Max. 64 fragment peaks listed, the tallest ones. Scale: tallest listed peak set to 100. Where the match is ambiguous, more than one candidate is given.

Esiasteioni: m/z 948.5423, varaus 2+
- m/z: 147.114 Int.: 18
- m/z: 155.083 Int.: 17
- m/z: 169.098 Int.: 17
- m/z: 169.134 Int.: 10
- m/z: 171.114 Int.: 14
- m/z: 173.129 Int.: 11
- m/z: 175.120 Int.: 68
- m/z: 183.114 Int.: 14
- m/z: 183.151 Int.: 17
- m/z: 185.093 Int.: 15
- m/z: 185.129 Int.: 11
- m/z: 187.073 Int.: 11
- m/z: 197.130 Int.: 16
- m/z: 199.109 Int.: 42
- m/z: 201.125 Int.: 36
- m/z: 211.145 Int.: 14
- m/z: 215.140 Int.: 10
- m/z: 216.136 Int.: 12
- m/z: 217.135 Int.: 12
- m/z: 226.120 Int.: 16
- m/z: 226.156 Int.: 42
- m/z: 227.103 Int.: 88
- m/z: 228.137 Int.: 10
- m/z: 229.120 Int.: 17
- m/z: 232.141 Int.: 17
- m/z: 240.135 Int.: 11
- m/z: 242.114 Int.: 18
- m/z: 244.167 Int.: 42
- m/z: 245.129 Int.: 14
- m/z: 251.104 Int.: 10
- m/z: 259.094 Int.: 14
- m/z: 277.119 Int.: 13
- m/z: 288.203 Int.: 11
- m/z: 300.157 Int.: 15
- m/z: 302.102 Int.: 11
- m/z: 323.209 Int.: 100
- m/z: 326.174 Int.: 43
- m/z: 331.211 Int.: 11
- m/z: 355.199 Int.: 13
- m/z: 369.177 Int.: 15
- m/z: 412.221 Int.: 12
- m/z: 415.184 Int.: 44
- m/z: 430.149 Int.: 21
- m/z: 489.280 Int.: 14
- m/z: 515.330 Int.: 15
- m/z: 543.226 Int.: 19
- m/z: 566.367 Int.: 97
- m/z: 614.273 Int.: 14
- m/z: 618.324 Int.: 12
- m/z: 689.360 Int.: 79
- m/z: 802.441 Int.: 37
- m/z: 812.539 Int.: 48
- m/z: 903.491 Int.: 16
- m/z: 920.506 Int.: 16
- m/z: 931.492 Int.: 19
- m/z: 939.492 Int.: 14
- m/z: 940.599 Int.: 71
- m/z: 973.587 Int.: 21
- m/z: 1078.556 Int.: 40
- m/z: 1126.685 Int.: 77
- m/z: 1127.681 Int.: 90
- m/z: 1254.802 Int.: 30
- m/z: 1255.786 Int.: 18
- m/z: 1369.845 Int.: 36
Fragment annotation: 175.120 [y1]; 288.203 [y2]; 515.330 [y4]; 812.539 [y7]; 940.599 [y8]; 1126.685 [y9]; 171.114 [b2]; 300.157 [b3]; 415.184 [b4]; 302.102 [int(GED)]; 1127.681 [y9 13C]
Best candidate: LGEDLNKWQALLVQIR (confident, 99%)
PTMs: none | Formula: C86H142N24O24 | Monoisotopic mass: 1895.0629 Da | Matched intensity: 27% | Backbone bonds with an ion: 9 of 15 | Species: Homo sapiens | Measured neutral mass: 1895.070 Da

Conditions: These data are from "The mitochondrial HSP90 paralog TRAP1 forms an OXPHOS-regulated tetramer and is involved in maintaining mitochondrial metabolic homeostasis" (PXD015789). In terms of species, the sample is from Homo sapiens. The study maps the interactome of the mitochondrial HSP90 paralog TRAP1 in HEK293T cells to see how its ATPase activity affects binding to mitochondrial proteins. Wild-type TRAP1 and ATPase mutants (low-activity E115A/R402A, hyperactive ΔStrap), plus GST-tagged TRAP1 and GST alone, were used as baits on mitochondrial lysates. Triplicate pull-downs were compared with duplicate controls. Recorded for this sample: strain: HEK293T; material: mitochondrial lysate pull-down; treatment: bait: TRAP1 wild type. Protease for the digest: trypsin. Acquisition details: instrument Q Exactive, fragmentation HCD.